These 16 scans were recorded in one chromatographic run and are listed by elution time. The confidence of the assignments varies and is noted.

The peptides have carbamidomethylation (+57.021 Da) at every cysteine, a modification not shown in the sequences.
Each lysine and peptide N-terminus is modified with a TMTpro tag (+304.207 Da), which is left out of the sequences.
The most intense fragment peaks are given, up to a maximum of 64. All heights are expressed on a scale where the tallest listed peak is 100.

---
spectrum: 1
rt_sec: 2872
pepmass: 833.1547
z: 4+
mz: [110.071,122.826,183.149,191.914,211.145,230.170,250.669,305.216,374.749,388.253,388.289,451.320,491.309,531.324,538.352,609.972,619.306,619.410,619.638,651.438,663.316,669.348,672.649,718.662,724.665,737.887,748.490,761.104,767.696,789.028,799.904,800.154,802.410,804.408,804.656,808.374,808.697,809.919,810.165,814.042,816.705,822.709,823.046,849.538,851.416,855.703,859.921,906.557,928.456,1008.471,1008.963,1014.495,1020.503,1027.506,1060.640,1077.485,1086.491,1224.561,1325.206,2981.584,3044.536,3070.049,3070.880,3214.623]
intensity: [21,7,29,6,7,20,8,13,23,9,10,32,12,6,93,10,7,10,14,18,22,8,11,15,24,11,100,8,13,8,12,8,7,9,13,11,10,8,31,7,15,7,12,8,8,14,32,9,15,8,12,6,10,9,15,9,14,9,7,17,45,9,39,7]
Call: SYNEEKDEDHCSS[Phospho]PGGTPISK 80%; or SYNEEKDEDHCS[Phospho]SPGGTPISK 15%
Fragment annotation (top candidate): immonium H at 110.071 | int(PI-CO) at 183.149 | int(PI) at 211.145 | whole tag at 305.216 | y4++ at 374.749 | y1 at 451.320 | y2 at 538.352 | b10+++ at 619.306 | b10+++ 13C at 619.638 | y3 at 651.438 | b3 at 669.348 | b11+++ at 672.649 | b7++ at 737.887 | y4 at 748.490 | b8++ at 802.410 | y5 at 849.538 | b9-NH3++ at 851.416 | b9++ at 859.921 | y6 at 906.557 | b10++ at 928.456 | b11++ at 1008.471 | y8 at 1060.640 | b13-H3PO4++ at 1086.491

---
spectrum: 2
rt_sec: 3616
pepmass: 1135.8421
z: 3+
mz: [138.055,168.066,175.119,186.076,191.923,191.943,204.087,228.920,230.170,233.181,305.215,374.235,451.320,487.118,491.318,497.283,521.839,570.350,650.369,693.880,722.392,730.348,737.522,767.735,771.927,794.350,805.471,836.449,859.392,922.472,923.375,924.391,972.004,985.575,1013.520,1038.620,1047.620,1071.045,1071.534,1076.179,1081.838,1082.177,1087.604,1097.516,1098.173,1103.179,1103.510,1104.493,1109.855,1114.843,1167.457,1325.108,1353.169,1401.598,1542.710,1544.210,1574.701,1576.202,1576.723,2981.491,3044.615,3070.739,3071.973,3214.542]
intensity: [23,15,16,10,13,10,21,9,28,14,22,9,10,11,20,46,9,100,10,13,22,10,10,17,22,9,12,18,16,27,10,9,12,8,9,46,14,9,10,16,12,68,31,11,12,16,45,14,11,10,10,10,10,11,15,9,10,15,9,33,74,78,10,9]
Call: KLSS[Phospho]N[Deamidated]CSGVEGDVTDEDEGAEM[Oxidation]SQR 50%; or KLS[Phospho]SNCSGVEGDVTDEDEGAEM[Oxidation]SQR via the M+1 peak 10%; or KLSS[Phospho]NCSGVEGDVTDEDEGAEM[Oxidation]SQR via the M+1 peak 5%
Fragment annotation (top candidate): y1 at 175.119 | whole tag at 305.215 | y7-CH4SO at 730.348 | b1 at 737.522 | y7 at 794.350 | y8-CH4SO at 859.392 | y8 at 923.375 | b14-H3PO4++ at 1013.520 | b15-H3PO4++ at 1071.045 | b4-NH3 at 1087.604 | parent-H3PO4+++ at 1103.179 | parent-H3PO4+++ 13C at 1103.510 | y10 at 1167.457

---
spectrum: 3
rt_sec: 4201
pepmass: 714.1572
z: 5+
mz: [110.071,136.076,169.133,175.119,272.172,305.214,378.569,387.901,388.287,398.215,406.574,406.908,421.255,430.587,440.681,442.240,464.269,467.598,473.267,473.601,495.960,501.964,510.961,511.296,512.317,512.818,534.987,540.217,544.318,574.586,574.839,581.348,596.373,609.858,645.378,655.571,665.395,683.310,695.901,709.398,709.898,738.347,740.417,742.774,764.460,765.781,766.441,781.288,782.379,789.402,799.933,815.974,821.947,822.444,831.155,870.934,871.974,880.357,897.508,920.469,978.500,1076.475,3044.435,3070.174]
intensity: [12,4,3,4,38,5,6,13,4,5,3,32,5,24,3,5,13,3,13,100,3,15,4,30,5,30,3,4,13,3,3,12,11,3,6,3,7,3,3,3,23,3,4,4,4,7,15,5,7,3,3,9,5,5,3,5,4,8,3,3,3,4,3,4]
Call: AKTDHGAEIVYKS[Phospho]PVVS[Phospho]GDTS[Phospho]PR 90%
Protein: Microtubule-associated protein tau (Mapt, P10637) | Position in protein: 676-698
Fragment annotation: immonium H at 110.071 | immonium Y at 136.076 | y1 at 175.119 | y2 at 272.172 | whole tag at 305.214 | b5+++ at 387.901 | b6+++ at 406.908 | b7+++ at 430.587 | y8-H3PO4++ at 440.681 | y4-H3PO4 at 442.240 | b8+++ at 473.601 | b9+++ at 511.296 | b4++ at 512.818 | y4 at 540.217 | b10+++ at 544.318 | b5++ at 581.348 | int(YK) at 596.373 | b6++ at 609.858 | b7++ at 645.378 | b8++ at 709.898 | b12+++ at 742.774 | b9++ at 766.441 | y7-H3PO4 at 781.288 | b10++ at 815.974 | y8-H3PO4 at 880.357 | b11++ at 897.508 | y10-H3PO4 at 1076.475

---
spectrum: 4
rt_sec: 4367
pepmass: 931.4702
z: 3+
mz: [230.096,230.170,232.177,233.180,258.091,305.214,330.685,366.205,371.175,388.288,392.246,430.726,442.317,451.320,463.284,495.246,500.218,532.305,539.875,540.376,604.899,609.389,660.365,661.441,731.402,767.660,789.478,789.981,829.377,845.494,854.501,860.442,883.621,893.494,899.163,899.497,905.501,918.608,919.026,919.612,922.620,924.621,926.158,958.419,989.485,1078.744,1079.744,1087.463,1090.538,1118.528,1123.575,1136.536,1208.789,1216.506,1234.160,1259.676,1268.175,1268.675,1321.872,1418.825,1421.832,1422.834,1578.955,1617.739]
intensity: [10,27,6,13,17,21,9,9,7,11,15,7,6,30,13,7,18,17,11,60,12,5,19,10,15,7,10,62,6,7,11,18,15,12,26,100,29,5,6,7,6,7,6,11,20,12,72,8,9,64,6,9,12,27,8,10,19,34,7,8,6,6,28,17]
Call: none found

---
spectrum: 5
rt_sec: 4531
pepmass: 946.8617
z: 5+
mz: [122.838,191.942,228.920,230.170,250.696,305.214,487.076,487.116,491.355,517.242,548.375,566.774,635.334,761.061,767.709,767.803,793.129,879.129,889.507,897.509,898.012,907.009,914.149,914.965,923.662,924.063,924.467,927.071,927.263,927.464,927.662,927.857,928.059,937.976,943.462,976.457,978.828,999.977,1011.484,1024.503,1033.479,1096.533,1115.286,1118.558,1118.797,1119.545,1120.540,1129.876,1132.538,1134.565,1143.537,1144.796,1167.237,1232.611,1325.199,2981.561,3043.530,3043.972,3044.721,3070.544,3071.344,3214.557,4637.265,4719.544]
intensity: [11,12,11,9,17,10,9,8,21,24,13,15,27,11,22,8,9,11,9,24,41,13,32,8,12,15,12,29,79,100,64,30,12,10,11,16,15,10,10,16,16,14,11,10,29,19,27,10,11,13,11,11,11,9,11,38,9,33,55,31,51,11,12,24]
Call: DTNPEDGVVISEHGEDEMDMES[Phospho]EKEEEKPK via the M+1 peak 45%; or DTNPEDGVVIS[Phospho]EHGEDEMDMESEKEEEKPK via the M+1 peak 10%
Fragment annotation (top candidate): whole tag at 305.214 | y2 at 548.375 | b3 at 635.334 | parent-H3PO4^5 at 927.071 | parent-H3PO4^5 13C at 927.263 | parent-H3PO4^5 13C2 at 927.464 | parent-H3PO4^5 13C3 at 927.662 | b6 at 976.457 | y17+++ at 1011.484 | b7 at 1033.479 | b8 at 1132.538

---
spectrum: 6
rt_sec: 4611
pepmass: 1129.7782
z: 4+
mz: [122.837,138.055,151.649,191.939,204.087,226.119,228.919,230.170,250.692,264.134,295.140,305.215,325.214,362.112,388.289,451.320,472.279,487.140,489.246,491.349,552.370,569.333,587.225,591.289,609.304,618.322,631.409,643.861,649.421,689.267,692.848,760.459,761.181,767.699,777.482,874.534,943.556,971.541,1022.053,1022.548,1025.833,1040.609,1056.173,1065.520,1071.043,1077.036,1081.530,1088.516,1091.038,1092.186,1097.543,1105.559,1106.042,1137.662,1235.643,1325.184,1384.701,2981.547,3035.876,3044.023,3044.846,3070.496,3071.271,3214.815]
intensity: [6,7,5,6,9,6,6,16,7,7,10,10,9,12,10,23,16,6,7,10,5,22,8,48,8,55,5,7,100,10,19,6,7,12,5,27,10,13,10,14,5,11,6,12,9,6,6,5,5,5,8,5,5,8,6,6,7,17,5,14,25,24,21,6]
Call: GCS[Phospho]PPKS[Phospho]PEKPPQSTSS[Phospho]ESCPPS[Phospho]PQPTK 20%; or GCS[Phospho]PPKS[Phospho]PEKPPQS[Phospho]TSSESCPPS[Phospho]PQPTK 20%; or GCS[Phospho]PPKS[Phospho]PEKPPQSTS[Phospho]SESCPPS[Phospho]PQPTK 20%; or GCS[Phospho]PPKS[Phospho]PEKPPQSTSSES[Phospho]CPPS[Phospho]PQPTK 15%
Fragment annotation (top candidate): int(PQ) at 226.119 | whole tag at 305.215 | y3++ at 325.214 | int(S[Phospho]PP) at 362.112 | y1 at 451.320 | y6-H3PO4++ at 472.279 | y2 at 552.370 | y8-H3PO4++ at 569.333 | int(PPS[Phospho]PQ) at 587.225 | b3-H3PO4 at 591.289 | y8++ at 618.322 | y3-H2O at 631.409 | y3 at 649.421 | b3 at 689.267 | b7-H3PO4++ at 692.848 | y4-NH3 at 760.459 | y4 at 777.482 | y5 at 874.534 | y6-H3PO4 at 943.556 | b10-H3PO4++ at 1022.053 | b10-H3PO4++ 13C at 1022.548 | y7-H3PO4 at 1040.609 | b10++ at 1071.043 | y8-H3PO4 at 1137.662 | y8 at 1235.643 | b7-H3PO4 at 1384.701

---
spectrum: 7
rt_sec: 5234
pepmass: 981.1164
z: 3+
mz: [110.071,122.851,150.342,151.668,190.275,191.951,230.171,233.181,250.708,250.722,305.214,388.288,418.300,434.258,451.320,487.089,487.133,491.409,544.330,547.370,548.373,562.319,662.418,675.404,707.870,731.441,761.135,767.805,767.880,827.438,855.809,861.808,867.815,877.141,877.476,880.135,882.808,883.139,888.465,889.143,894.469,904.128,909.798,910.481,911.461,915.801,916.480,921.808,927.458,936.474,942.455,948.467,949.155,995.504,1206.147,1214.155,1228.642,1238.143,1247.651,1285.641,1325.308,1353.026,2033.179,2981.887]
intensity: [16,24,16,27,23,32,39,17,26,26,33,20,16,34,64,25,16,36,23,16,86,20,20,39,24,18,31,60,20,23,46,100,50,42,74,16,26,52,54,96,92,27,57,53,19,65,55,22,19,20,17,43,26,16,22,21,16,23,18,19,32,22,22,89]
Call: EQLM[Oxidation]NSS[Phospho]LGS[Phospho]GTASLRS[Phospho]NPK 45%; or EQLM[Oxidation]NS[Phospho]SLGS[Phospho]GTASLRS[Phospho]NPK 30%; or EQLM[Oxidation]NSS[Phospho]LGS[Phospho]GTAS[Phospho]LRSNPK 5%
Fragment annotation (top candidate): whole tag at 305.214 | b1 at 434.258 | y1 at 451.320 | y7-H3PO4++ at 544.330 | y2 at 548.373 | b2 at 562.319 | y3 at 662.418 | b3 at 675.404 | y10++ at 707.870 | y4-H3PO4 at 731.441 | y13-H3PO4++ at 827.438 | b5 at 936.474 | parent-H3PO4+++ at 948.467

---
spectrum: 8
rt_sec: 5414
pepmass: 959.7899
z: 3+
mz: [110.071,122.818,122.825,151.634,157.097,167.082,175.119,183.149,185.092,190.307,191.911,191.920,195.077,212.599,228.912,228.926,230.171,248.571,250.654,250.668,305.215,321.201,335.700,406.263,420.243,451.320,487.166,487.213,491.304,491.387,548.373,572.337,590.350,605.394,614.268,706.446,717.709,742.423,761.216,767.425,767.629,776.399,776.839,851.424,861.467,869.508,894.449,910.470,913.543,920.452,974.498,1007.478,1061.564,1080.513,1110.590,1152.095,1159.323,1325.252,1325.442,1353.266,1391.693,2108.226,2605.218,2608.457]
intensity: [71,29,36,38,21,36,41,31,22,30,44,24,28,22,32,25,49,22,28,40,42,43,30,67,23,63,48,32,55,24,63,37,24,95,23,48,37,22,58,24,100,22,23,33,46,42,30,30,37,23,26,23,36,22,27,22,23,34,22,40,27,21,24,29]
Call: DWENASTTSSVAS[Phospho]GTEYTGPK via the M+1 peak 20%; or DWENAST[Phospho]TSSVASGTEYTGPK via the M+1 peak 20%; or DWENASTTSS[Phospho]VASGTEYTGPK via the M+1 peak 15%; or DWENASTT[Phospho]SSVASGTEYTGPK via the M+1 peak 10%
Fragment annotation (top candidate): whole tag at 305.215 | b1 at 420.243 | y1 at 451.320 | y2 at 548.373 | y3 at 605.394 | y4 at 706.446 | y5 at 869.508 | b5 at 920.452 | b6 at 1007.478

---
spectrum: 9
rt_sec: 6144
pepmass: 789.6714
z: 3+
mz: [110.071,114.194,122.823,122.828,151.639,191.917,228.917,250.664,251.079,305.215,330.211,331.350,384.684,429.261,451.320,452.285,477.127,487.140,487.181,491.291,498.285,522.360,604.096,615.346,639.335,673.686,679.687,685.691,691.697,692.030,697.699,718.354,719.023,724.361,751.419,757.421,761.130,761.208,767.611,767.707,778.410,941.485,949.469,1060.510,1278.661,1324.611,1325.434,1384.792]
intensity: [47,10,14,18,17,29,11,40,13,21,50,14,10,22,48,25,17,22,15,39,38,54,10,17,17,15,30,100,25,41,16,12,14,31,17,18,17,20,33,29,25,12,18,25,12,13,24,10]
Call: FYYS[Phospho]S[Phospho]GSSS[Phospho]PTHAK 15%; or FYYS[Phospho]SGS[Phospho]SS[Phospho]PTHAK 15%; or FYYS[Phospho]SGSS[Phospho]S[Phospho]PTHAK 15%; or FYYSS[Phospho]GSS[Phospho]S[Phospho]PTHAK 10%
Fragment annotation (top candidate): immonium H at 110.071 | whole tag at 305.215 | y3++ at 330.211 | y5++ at 429.261 | y1 at 451.320 | b1 at 452.285 | y2 at 522.360 | b2 at 615.346 | b3 at 778.410 | y10-H3PO4 at 1324.611

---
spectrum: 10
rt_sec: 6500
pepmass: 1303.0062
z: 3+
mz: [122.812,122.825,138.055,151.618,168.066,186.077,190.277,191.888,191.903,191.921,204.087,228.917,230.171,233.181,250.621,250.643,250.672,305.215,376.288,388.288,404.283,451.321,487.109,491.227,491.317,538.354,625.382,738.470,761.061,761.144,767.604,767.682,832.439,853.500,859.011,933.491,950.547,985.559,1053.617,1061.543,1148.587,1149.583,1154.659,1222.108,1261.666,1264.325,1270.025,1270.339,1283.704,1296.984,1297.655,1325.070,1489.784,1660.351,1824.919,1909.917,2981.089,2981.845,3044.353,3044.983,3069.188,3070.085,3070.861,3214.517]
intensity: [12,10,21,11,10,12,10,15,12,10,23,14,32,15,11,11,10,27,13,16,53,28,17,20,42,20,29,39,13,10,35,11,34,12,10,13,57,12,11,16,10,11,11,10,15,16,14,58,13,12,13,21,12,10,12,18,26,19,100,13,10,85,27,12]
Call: VSPEDTQSLSFSEES[Phospho]PSKETSLDISSK 75%; or VSPEDTQSLSFS[Phospho]EESPSKETSLDISSK 15%; or VSPEDTQSLS[Phospho]FSEESPSKETSLDISSK 10%
Protein: Microtubule-associated protein 1A (Map1a, Q9QYR6) | Position in protein: 1176-1202
Fragment annotation (top candidate): whole tag at 305.215 | a1 at 376.288 | b1 at 404.283 | y1 at 451.321 | b2 at 491.317 | y2 at 538.354 | y3 at 625.382 | y4 at 738.470 | b5 at 832.439 | y5 at 853.500 | b6 at 933.491 | y12++ at 950.547 | y7 at 1053.617 | b7 at 1061.543 | b8 at 1148.587 | b8 13C at 1149.583 | y8 at 1154.659 | b9 at 1261.666 | parent-H3PO4+++ at 1270.339 | y9 at 1283.704 | parent-H2O+++ at 1296.984 | b15-H3PO4 at 1909.917

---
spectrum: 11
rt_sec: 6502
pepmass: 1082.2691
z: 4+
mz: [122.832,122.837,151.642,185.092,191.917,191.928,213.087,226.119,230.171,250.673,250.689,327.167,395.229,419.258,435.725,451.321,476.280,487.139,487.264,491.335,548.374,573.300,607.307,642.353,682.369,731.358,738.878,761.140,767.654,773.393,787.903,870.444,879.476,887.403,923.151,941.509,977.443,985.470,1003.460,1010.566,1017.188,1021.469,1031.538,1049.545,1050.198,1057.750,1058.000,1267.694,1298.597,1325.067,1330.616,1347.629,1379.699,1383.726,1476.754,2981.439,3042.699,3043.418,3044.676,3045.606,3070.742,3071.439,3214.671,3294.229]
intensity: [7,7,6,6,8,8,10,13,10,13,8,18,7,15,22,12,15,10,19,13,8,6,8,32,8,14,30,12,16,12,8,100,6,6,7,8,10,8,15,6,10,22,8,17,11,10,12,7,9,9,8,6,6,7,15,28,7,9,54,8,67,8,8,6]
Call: NGPS[Phospho]PTTPQT[Phospho]PGPQKESPLS[Phospho]PPTVPDPGGATPGSAR 30%; or NGPS[Phospho]PTTPQT[Phospho]PGPQKES[Phospho]PLSPPTVPDPGGATPGSAR 20%; or NGPS[Phospho]PTTPQTPGPQKES[Phospho]PLS[Phospho]PPTVPDPGGATPGSAR 15%; or NGPS[Phospho]PTT[Phospho]PQTPGPQKESPLS[Phospho]PPTVPDPGGATPGSAR 5%
Fragment annotation (top candidate): int(TPQ) at 327.167 | int(PPTV) at 395.229 | b1 at 419.258 | y10++ at 435.725 | b2 at 476.280 | y5 at 487.264 | int(PPTVPD) at 607.307 | b4-H3PO4 at 642.353 | y16++ at 738.878 | y9 at 773.393 | y10 at 870.444 | b7-H3PO4 at 941.509 | y11 at 985.470 | b7-H2O at 1021.469 | b10-H3PO4 at 1347.629 | y15 at 1379.699 | y16 at 1476.754

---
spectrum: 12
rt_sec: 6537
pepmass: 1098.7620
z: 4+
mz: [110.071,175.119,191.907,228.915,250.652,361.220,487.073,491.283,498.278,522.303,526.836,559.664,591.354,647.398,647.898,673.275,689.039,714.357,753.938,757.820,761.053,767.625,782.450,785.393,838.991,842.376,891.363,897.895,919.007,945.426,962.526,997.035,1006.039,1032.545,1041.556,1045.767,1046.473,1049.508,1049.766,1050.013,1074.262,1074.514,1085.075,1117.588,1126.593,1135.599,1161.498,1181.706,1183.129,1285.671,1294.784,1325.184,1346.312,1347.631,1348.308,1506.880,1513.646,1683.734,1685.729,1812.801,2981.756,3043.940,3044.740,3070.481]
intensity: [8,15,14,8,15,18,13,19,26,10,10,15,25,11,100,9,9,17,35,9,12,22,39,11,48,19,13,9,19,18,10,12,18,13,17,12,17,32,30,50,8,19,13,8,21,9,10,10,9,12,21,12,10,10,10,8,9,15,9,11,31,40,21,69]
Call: SKVEELPDGLCSSASTLEGLS[Phospho]VS[Phospho]DDTCASEHSVR via the M+1 peak 95%
Protein: Protein dispatched homolog 2 (Disp2, Q8CIP5) | Position in protein: 1219-1252
Fragment annotation: immonium H at 110.071 | y1 at 175.119 | y3 at 361.220 | y4 at 498.278 | b4++ at 526.836 | b5++ at 591.354 | b6++ at 647.898 | y12-H3PO4++ at 673.275 | y6 at 714.357 | b8++ at 753.938 | b9++ at 782.450 | y7 at 785.393 | b10++ at 838.991 | y16-H3PO4++ at 891.363 | b11++ at 919.007 | y8 at 945.426 | b12++ at 962.526 | b13-H2O++ at 997.035 | b13++ at 1006.039 | b14-H2O++ at 1032.545 | b14++ at 1041.556 | y9 at 1046.473 | b15++ at 1085.075 | b16-H2O++ at 1126.593 | b16++ at 1135.599 | y10 at 1161.498 | b5 at 1181.706 | b17-H2O++ at 1183.129 | b6 at 1294.784 | b8 at 1506.880

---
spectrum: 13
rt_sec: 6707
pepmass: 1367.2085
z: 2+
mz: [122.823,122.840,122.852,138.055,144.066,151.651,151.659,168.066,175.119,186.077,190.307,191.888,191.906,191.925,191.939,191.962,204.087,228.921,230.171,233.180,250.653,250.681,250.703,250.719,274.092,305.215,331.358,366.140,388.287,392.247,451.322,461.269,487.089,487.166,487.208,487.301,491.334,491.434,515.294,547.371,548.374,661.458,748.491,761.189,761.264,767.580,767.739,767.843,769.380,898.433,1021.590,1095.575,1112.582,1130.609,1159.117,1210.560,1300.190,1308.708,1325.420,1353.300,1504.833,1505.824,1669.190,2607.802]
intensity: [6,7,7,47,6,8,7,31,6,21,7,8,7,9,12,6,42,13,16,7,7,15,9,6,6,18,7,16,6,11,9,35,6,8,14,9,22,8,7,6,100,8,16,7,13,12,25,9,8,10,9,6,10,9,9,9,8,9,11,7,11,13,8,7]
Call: SS[Phospho]PLEASATPADSLDSASLPK via the M+1 peak 95%
Protein: Rab proteins geranylgeranyltransferase component A 2 (Chml, Q9QZD5) | Position in protein: 122-142
Fragment annotation: whole tag at 305.215 | b1 at 392.247 | y1 at 451.322 | b2-H3PO4 at 461.269 | y2 at 548.374 | y3 at 661.458 | y4 at 748.491 | b4 at 769.380 | b5 at 898.433 | y7 at 1021.590 | b9-H3PO4 at 1130.609 | b9-H2O at 1210.560 | y12 at 1504.833 | y12 13C at 1505.824

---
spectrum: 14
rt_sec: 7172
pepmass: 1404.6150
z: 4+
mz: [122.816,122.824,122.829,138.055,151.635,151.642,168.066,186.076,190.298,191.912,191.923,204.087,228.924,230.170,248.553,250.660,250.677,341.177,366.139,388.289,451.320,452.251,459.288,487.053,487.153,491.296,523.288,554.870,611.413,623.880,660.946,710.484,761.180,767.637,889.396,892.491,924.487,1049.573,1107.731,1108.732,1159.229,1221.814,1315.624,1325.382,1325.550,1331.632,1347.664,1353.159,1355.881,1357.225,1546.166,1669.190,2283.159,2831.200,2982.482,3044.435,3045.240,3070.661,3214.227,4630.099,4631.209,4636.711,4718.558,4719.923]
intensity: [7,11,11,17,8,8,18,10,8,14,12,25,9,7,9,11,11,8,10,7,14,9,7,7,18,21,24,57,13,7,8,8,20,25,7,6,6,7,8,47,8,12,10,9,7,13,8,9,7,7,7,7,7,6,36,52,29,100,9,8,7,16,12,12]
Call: M[Oxidation]APPPKEVEEDS[Phospho]EDEEMS[Phospho]EDEDDS[Phospho]S[Phospho]GEEEVVIPQKK 70%
Fragment annotation: y1 at 451.320 | b1 at 452.251 | b2-CH4SO at 459.288 | b2 at 523.288 | y4++ at 554.870 | y5++ at 611.413 | b6++ at 623.880 | y6++ at 660.946 | y7++ at 710.484 | b11++ at 924.487 | y4 at 1108.732 | y5 at 1221.814

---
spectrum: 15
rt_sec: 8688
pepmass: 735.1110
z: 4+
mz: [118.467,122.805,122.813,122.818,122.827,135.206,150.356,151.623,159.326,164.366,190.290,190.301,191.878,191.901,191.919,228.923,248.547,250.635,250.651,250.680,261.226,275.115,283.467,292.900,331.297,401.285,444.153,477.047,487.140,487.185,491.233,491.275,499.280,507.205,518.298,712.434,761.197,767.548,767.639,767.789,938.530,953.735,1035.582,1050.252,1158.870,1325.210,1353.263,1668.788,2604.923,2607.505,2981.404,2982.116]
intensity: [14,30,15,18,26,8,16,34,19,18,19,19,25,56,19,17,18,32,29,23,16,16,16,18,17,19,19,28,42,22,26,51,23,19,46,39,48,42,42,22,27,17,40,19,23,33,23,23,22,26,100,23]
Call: KTS[Phospho]RS[Phospho]T[Phospho]LS[Phospho]LPPEPVDIIR 20%; or KT[Phospho]S[Phospho]RS[Phospho]TLS[Phospho]LPPEPVDIIR 15%; or KT[Phospho]SRS[Phospho]T[Phospho]LS[Phospho]LPPEPVDIIR 10%; or KT[Phospho]S[Phospho]RST[Phospho]LS[Phospho]LPPEPVDIIR 10%
Fragment annotation (top candidate): y3 at 401.285 | y9++ at 518.298 | y6 at 712.434 | y8 at 938.530 | y9 at 1035.582

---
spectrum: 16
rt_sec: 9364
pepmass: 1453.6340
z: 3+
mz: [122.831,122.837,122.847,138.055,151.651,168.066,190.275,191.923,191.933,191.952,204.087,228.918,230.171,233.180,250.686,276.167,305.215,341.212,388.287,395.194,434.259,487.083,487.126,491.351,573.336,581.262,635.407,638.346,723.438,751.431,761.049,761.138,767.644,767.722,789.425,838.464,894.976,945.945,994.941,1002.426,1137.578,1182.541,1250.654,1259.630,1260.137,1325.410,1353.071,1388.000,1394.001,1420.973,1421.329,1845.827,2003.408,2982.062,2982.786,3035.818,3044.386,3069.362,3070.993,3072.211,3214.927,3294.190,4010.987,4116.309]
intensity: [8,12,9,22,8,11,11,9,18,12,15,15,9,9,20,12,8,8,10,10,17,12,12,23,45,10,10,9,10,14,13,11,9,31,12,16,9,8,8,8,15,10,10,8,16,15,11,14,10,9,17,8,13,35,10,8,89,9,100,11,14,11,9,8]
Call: EFGISPSDIPFSQGGGSRPDLS[Phospho]PSYDYDDFS[Phospho]PSITR via the M+1 peak 50%; or EFGISPSDIPFS[Phospho]QGGGSRPDLSPSYDYDDFS[Phospho]PSITR via the M+1 peak 15%; or EFGISPSDIPFSQGGGS[Phospho]RPDLSPSYDYDDFS[Phospho]PSITR via the M+1 peak 15%; or EFGISPSDIPFSQ[Deamidated]GGGSRPDLS[Phospho]PSYDYDDFS[Phospho]PSITR 5%
Protein: Isoform 1 of Kinesin-like protein KIF2A (Kif2a, P28740-1) | Position in protein: 524-559
Fragment annotation (top candidate): y2 at 276.167 | whole tag at 305.215 | b1 at 434.259 | y5 at 573.336 | b3 at 638.346 | a4 at 723.438 | b4 at 751.431 | y7-H3PO4 at 789.425 | b5 at 838.464 | y8 at 1002.426 | b8 at 1137.578 | y10-H3PO4 at 1182.541 | b9 at 1250.654 | b22-H3PO4++ at 1259.630 | b22-H3PO4++ 13C at 1260.137

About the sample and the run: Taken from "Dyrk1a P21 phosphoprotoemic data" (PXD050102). The sample material stems from Mus musculus. Conditions of this sample: material: whole brain; time: postnatal day 21; extract: phosphopeptide immunoaffinity enrichment. Peptides were produced with trypsin as the protease. The instrument was Orbitrap Fusion, and the fragmentation method was HCD.